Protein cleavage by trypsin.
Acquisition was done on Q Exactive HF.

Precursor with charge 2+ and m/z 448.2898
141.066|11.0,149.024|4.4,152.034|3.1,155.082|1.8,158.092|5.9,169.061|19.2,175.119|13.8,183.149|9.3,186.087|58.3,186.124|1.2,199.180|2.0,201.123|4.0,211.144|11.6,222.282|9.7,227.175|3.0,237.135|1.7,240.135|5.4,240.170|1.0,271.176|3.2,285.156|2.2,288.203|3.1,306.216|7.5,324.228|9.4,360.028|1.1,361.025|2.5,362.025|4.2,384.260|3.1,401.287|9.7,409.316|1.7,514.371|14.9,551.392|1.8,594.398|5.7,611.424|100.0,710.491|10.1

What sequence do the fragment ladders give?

The precursor's neutral mass is 894.565 Da, given m/z 448.2898 and charge 2+.

y ladder (C-terminus first), start = water + proton (19.018):
y1 175.119: +156.101 = R
y2 288.203: +113.084 = L/I
y3 401.287: +113.084 = L/I
y4 514.371: +113.084 = L/I
y5 611.424: +97.053 = P
y6 710.491: +99.067 = V
Whole peptide (MH+) minus the last y ion: 185.08 = a gap that fits A + N, or G + Q (order open)

b-ion series, N-terminus onward, starting at 1.007 (a proton):
b2 186.087: +185.080 = a gap that fits A + N, or G + Q (order open)
b3 285.156: +99.069 = V

What the steps support is [185.080 Da]VPLLLR; they leave the rest open. Mass does not tell L from I, so L stands for either.

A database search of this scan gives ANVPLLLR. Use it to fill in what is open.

The gap of 185.080 is AN, calculated 185.080.
Its calculated mass is 894.565 Da, and the precursor gives 894.565.

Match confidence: very high
Ion assignments: y5 at 611.424, b2 at 186.087, b2-NH3 at 169.061, y4 at 514.371, y1 at 175.119, int. PL at 211.144, y6 at 710.491, y3 at 401.287, int. PLL at 324.228, int. PL-CO at 183.149, y5++ at 306.216, a2 at 158.092, y5-NH3 at 594.398, y2-NH3 at 271.176, y2 at 288.203, y3-NH3 at 384.260, int. LL at 227.175, b3 at 285.156, int. LL-CO at 199.180